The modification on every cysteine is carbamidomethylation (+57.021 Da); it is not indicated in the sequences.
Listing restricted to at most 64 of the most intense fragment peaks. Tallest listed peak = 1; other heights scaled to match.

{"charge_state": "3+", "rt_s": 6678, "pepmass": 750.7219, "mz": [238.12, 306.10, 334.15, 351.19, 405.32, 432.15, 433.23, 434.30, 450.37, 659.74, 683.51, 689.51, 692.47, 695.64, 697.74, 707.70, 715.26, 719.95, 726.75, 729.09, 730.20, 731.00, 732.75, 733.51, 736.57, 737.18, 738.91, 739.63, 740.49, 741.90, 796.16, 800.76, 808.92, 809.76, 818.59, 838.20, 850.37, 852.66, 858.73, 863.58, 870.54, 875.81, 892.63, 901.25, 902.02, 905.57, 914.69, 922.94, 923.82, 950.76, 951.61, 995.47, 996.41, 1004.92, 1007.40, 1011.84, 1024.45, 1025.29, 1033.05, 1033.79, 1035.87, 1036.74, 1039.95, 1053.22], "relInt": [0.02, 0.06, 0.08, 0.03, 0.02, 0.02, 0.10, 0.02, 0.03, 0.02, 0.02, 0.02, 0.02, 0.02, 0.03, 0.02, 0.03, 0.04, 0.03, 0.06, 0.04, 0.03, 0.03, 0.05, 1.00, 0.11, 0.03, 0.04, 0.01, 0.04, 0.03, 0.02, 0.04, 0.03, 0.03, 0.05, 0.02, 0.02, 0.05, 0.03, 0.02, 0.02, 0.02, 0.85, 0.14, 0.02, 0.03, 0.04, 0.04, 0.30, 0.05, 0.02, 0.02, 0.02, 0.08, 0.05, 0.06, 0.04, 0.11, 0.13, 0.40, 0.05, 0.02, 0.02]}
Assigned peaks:
351.19  b3+
433.23  b4-NH3+
434.30  b4-NH3+ M+1
450.37  b4+
689.51  y6+
739.63  y13++
796.16  y14++
818.59  y7+
901.25  y16++
950.76  y17++
1007.40  y18++
1035.87  y19++
Best hit: [+43.0058]-HGIVPIICVGETLEEREAGK, fairly high
Theoretical neutral mass: 2249.1474 Da
Precursor mass error: -1.6 ppm
Intensity explained: 39%
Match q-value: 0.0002
From protein: Triosephosphate isomerase (tpiA, P27876)
Species: Bacillus subtilis
Neutral mass: 2249.144 Da

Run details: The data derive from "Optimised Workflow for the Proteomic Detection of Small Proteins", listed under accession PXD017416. Sample species: Bacillus subtilis subsp. subtilis str. 168. Recorded for this sample: strain: 168 trp+; material: cells; extract: Lys-C digest; method: LTQ Orbitrap Elite, CID. Acquired with CID fragmentation. Fragment tolerance: 0.5 m/z.